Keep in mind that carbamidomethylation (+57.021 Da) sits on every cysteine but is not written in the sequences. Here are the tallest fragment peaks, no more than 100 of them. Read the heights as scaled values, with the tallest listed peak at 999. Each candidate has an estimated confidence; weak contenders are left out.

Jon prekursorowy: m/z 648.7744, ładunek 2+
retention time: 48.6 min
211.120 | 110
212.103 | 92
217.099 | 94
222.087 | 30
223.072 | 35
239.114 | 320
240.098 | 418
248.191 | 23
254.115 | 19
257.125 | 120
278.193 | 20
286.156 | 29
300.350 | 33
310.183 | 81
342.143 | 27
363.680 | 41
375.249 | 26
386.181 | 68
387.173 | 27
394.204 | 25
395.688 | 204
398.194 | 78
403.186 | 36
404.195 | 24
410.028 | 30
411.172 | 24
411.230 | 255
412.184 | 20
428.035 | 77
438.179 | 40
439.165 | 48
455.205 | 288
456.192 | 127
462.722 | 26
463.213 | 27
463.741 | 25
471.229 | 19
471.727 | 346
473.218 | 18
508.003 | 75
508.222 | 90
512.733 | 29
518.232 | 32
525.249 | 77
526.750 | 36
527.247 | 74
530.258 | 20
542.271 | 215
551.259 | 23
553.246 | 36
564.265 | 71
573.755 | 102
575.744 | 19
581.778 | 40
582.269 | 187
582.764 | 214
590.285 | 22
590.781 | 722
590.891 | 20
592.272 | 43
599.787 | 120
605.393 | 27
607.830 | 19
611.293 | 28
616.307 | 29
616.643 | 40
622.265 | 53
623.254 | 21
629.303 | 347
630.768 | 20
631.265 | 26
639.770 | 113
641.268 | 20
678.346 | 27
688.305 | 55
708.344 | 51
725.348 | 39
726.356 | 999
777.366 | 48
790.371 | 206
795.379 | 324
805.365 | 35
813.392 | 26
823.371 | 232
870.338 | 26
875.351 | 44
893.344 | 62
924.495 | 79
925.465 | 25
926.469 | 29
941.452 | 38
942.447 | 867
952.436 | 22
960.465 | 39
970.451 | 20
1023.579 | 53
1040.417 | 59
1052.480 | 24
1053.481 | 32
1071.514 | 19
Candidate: QQFS(ph)PSMTER(+6)
Probability: 0.99
Runners-up: none found
Modified residues: phosphorylation on S4 and a heavy SILAC label on R10; Monoisotopic mass: 1295.5313 Da; Precursor error: +2.3 ppm; Explained intensity: 53%; Backbone bonds with an ion: 7 of 9; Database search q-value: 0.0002; Observed mass: 1295.534 Da
Peak labels: 239.114 = b2-H2O; 240.098 = b2-NH3; 257.125 = b2; 310.183 = y2; 363.680 = y6^2; 386.181 = b3-H2O; 387.173 = b3-NH3; 394.204 = y3-NH3; 398.194 = y7-H3PO4^2; 404.195 = b3; 411.230 = y3; 438.179 = y7-H2O^2; 471.727 = y8-H3PO4^2; 473.218 = b4-H3PO4; 525.249 = y4-NH3; 542.271 = y4; 575.744 = y9-H2O^2; 599.787 = precursor-H3PO4^2; 611.293 = y5-H2O; 629.303 = y5; 639.770 = precursor-H2O^2; 708.344 = y6-H2O; 726.356 = y6; 795.379 = y7-H3PO4; 875.351 = y7-H2O; 893.344 = y7; 942.447 = y8-H3PO4; 1040.417 = y8

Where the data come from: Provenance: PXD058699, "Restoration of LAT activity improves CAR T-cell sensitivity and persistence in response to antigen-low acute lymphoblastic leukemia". Sample from Homo sapiens. Sample conditions: strain: Jurkat (CD22BBz CAR clone) co-incubated with NALM6; material: cells; time: 15 min co-incubation; extract: phosphopeptides (TiO2 and Fe-NTA enrichment); fraction: high pH fraction 11. The proteins were cleaved with trypsin. Fragmentation by HCD; spectra measured on Q Exactive HF-X.